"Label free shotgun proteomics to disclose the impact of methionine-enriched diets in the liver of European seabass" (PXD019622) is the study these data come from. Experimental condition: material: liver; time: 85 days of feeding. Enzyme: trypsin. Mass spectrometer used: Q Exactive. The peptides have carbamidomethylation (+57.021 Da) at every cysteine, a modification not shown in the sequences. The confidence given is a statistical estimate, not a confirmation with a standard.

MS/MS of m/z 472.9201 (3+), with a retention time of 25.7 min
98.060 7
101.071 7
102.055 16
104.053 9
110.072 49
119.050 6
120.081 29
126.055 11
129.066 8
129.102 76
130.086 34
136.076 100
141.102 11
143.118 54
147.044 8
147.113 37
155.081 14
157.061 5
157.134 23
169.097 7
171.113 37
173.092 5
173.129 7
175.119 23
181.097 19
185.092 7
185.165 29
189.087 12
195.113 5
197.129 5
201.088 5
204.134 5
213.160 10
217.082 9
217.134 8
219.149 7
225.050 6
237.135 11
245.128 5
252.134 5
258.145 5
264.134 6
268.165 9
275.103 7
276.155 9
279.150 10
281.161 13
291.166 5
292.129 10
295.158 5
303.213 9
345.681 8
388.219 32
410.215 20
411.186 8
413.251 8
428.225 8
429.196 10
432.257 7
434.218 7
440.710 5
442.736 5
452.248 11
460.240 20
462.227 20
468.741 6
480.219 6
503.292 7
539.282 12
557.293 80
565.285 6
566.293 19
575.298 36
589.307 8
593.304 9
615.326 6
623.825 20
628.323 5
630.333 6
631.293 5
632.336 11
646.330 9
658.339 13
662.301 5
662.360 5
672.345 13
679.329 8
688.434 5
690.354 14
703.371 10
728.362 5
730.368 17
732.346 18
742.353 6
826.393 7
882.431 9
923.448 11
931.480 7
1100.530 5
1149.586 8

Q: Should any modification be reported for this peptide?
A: No modification to report.

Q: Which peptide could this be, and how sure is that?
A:
1. VAPPGLSHTPPSEK (99%)

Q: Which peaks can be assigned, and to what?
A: [(102.06, "Imm-E"), (110.07, "Imm-H"), (129.10, "y1-H2O"), (130.09, "y1-NH3"), (143.12, "a2"), (147.11, "y1"), (171.11, "b2"), (173.09, "y3-H2O²⁺"), (252.13, "PPG internal"), (258.15, "y2-H2O"), (268.17, "b3"), (276.16, "y2"), (279.15, "y5²⁺"), (411.19, "PPSE internal"), (452.25, "PPGLS internal"), (460.24, "y4"), (539.28, "y5-H2O"), (557.29, "y5"), (566.29, "y11-H2O²⁺"), (575.30, "y11²⁺"), (589.31, "PPGLSH internal"), (593.30, "PGLSHT internal"), (623.83, "y12²⁺"), (658.34, "y6"), (882.43, "y8"), (1149.59, "y11")]

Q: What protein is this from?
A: Sodium/potassium-transporting ATPase subunit beta (A0A8P4KIY0), residues 71 to 84.

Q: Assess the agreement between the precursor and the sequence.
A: Error in ppm: -1.7 (calculated m/z 472.9209).

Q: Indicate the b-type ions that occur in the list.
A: b2 and b3.